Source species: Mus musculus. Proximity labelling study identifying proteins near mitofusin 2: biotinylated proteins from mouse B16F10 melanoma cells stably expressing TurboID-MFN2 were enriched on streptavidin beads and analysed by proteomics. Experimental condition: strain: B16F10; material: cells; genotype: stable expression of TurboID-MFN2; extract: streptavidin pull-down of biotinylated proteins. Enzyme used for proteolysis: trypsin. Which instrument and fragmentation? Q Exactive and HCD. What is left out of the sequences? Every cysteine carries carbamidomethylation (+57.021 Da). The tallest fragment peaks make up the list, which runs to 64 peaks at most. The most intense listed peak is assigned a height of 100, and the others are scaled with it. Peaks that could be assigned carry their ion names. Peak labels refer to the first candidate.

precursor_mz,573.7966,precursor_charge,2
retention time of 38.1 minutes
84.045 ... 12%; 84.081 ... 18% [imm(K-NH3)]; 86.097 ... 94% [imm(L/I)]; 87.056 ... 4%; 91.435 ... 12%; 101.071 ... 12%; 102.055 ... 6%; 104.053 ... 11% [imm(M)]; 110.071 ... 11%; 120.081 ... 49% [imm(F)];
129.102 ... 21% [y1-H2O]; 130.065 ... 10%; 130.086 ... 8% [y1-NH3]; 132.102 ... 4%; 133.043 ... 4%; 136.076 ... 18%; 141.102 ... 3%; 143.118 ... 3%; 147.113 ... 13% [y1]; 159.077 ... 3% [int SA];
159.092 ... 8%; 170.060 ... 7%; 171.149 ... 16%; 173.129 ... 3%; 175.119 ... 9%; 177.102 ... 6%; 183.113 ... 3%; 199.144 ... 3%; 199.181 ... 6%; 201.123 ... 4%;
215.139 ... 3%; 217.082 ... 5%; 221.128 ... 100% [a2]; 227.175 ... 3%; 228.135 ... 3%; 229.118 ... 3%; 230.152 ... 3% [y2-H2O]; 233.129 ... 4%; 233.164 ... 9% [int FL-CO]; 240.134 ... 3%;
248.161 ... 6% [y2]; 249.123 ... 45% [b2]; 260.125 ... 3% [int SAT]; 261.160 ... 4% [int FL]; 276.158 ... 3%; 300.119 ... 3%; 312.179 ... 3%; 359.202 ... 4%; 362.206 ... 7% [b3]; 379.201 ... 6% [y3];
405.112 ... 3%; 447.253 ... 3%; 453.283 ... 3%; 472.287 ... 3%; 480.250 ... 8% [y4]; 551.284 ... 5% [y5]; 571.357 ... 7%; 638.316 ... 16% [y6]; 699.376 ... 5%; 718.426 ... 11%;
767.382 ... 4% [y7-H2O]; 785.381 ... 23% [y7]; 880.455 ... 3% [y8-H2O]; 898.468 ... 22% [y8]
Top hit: TFLFSATMTK (confident)
Modifications: none | Chemical formula: C53H83N11O15S | Error: -0.4 ppm | Cleavages seen: 8 of 9 | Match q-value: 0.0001 | Source protein: Probable ATP-dependent RNA helicase DDX47 (Ddx47, Q9CWX9) | Species: Mus musculus | Observed mass: 1145.579 Da